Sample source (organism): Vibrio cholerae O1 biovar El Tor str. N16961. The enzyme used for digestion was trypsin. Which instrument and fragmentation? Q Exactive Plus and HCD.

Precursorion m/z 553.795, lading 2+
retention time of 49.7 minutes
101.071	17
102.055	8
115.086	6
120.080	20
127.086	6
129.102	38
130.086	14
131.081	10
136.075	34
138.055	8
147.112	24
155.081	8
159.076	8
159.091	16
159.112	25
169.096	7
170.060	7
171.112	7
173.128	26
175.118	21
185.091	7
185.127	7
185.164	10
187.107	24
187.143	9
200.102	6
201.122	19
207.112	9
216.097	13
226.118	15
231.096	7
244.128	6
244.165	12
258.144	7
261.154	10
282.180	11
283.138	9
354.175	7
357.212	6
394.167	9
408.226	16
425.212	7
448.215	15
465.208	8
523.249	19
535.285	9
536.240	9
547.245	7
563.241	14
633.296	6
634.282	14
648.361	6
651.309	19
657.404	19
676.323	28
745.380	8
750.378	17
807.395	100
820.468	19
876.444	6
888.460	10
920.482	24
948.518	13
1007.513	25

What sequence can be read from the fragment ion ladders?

The precursor sits at m/z 553.795 with charge 2+, so the neutral mass is 1105.575 Da.

y ladder from the C-terminus, baseline water + proton = 19.018:
y1 147.112: +128.094 = K
y2 261.154: +114.042 = N
y3 408.226: +147.072 = F
y4 523.249: +115.023 = D
y5 651.309: +128.060 = Q
y6 750.378: +99.069 = V
y7 807.395: +57.017 = G
y8 920.482: +113.087 = L/I
y9 1007.513: +87.031 = S
How far from the last y ion to MH+? 99.07 = V

The b-ion series, read from the N-terminus, with a start of 1.007 (one proton):
b2 187.107: +186.100 = a gap that may be S + V (this step gives no order)
b4 357.212: +170.105 = a gap that may be A + V, or G + L/I (this step gives no order)

The assignment is VSIGVQDFNK, and calculation gives its mass as 1105.577 Da. These steps cannot tell L from I.

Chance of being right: 99%
Peak identities: 147.112 (y1 +K), 261.154 (y2 +N), 408.226 (y3 +F), 523.249 (y4 +D), 651.309 (y5 +Q), 750.378 (y6 +V), 807.395 (y7 +G), 920.482 (y8 +I), 1007.513 (y9 +S), 187.107 (b2 +VS), 357.212 (b4 +IG), 129.102 (y1-H2O), 130.086 (y1-NH3), 244.128 (y2-NH3), 633.296 (y5-H2O), 634.282 (y5-NH3), 169.096 (b2-H2O), 282.180 (b3-H2O), 159.112 (a2), 171.112 (internal IG), 173.128 (internal SI-CO), 201.122 (internal SI), 258.144 (internal SIG), 101.071 (immonium Q), 120.080 (immonium F)